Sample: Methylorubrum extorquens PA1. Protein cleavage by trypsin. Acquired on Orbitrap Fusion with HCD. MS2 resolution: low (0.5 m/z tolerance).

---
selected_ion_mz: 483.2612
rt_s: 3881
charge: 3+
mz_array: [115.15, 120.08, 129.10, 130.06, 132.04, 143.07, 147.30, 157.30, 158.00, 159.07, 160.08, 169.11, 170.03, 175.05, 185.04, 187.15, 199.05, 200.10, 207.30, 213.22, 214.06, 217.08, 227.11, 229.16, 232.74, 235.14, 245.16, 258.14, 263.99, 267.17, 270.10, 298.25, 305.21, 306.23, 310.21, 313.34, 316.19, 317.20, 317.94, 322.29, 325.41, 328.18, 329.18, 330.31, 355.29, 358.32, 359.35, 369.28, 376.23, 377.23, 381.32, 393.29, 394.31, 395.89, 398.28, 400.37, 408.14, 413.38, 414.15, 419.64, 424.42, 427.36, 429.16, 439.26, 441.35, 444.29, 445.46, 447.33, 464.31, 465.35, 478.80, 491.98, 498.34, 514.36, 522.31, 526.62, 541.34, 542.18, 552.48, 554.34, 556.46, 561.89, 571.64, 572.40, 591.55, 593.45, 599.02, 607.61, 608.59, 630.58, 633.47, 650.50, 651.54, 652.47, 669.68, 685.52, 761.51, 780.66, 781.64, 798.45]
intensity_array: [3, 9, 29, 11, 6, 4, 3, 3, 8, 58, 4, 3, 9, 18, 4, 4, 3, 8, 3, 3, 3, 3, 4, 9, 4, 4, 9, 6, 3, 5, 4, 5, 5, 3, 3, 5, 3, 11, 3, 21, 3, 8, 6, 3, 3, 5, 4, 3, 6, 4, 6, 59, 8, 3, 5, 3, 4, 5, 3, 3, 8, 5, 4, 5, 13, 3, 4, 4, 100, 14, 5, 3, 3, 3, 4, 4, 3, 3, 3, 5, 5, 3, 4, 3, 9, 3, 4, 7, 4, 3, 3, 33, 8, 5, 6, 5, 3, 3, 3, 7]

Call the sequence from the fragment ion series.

The precursor sits at m/z 483.2612 with charge 3+, so the neutral mass is 1446.762 Da.

y series, C-terminal end first, starting from the mass of water plus a proton (19.018):
y1 175.05: +156.03 = R
y2 322.29: +147.24 = F
y3 393.29: +71.00 = A
y4 464.31: +71.02 = A
y5 650.50: +186.19 = W
Subtracting the last y ion from MH+: 797.27 = an open gap

b ions in order from the N-terminus, measured from a proton (1.007):
b2 200.10: +199.09 = a gap (could be A + K/Q, in either order)
b3 328.18: +128.08 = K/Q
b4 441.35: +113.17 = L/I
b5 554.34: +112.99 = L/I
b7 798.45: +244.11 = a gap (could be D + E, or F + P, or L/I + M, or M(+15.99) + P, in either order)

Together the steps give [gap 199.09](K/Q)LL[gap 244.11]WAAFR, with each open stretch written as its mass. I and L are not distinguished.

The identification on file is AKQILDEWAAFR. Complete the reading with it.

AK weighs 199.132, for the gap of 199.09.
DE weighs 244.070, for the gap of 244.11.
Calculated mass 1446.762 Da; observed 1446.762 Da.

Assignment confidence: 0.99
Fragment assignments: 175.05 y1 | 322.29 y2 | 393.29 y3 | 464.31 y4 | 650.50 y5 | 200.10 b2 | 328.18 b3 | 441.35 b4 | 554.34 b5 | 798.45 b7 | 158.00 y1-NH3 | 120.08 immonium F | 159.07 immonium W | 394.31 y3 iso1 | 465.35 y4 iso1 | 651.54 y5 iso1